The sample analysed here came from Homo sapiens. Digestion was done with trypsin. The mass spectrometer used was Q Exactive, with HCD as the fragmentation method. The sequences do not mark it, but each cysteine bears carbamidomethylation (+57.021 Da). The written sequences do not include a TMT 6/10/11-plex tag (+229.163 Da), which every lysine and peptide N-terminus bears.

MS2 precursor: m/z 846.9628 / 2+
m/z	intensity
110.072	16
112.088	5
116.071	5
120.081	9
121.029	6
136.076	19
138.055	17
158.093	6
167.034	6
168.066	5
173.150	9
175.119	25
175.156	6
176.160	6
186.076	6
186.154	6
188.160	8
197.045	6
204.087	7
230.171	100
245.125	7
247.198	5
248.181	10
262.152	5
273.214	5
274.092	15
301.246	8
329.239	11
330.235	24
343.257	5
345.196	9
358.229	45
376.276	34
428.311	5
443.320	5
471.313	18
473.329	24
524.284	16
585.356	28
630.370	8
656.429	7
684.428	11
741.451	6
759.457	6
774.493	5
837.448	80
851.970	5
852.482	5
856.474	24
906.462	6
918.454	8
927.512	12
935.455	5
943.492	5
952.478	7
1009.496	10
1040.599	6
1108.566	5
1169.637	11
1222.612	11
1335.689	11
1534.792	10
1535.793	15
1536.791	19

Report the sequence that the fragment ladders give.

Charge 2+ and m/z 846.9628 put the neutral mass of the precursor at 1691.911 Da.

Reading from the C-terminal end, the y series starts at water plus a proton (19.018):
y1 175.119: +156.101 = R
y2 262.152: +87.033 = S
y4 524.284: +262.132 = a gap that may be V + Y (this step gives no order)
y(n) 837.448: +313.164 = an unassigned stretch
y(n) 952.478: +115.030 = perhaps D
y(n) 1009.496: +57.018 = G
y(n) 1108.566: +99.070 = V
y(n) 1222.612: +114.046 = N
y(n) 1335.689: +113.077 = L/I
Taking the last y ion from MH+ leaves 357.23 = Q with the terminal +229.16

b series, N-terminal end first, starting from the mass of a proton (1.007):
b1 358.229: +357.222 = Q with the terminal +229.16
b2 471.313: +113.084 = L/I
b3 585.356: +114.043 = N
b4 684.428: +99.072 = V
b5 741.451: +57.023 = G
b6 856.474: +115.023 = perhaps D
b7 927.512: +71.038 = A
b8 1040.599: +113.087 = L/I
b9 1169.637: +129.038 = E

Partial sequence: QLNVG<gap 115.023>ALE<gap 262.132>SR. I and L are not distinguished.

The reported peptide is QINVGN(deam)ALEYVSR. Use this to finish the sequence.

115.023 Da is N(deam), whose residues add up to 115.027.
262.132 Da is YV, whose residues add up to 262.132.
Its calculated mass is 1691.905 Da, and the precursor gives 1691.911.

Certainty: 0.99
Fragment ions: immonium R-NH3 (112.088); immonium Y (136.076); y1-NH3 (158.093); y1 (175.119); cleaved tag (230.171); y2-NH3 (245.125); y2 (262.152); a1 (330.235); b1 (358.229); a2 (443.320); b2 (471.313); y4 (524.284); b3 (585.356); a4 (656.429); b4 (684.428); b5 (741.451); y7 (837.448); b6 (856.474); b7 (927.512); y8-NH3 (935.455); y8 (952.478); y9 (1009.496); b8 (1040.599); y10 (1108.566); b9 (1169.637); y11 (1222.612); y12 (1335.689)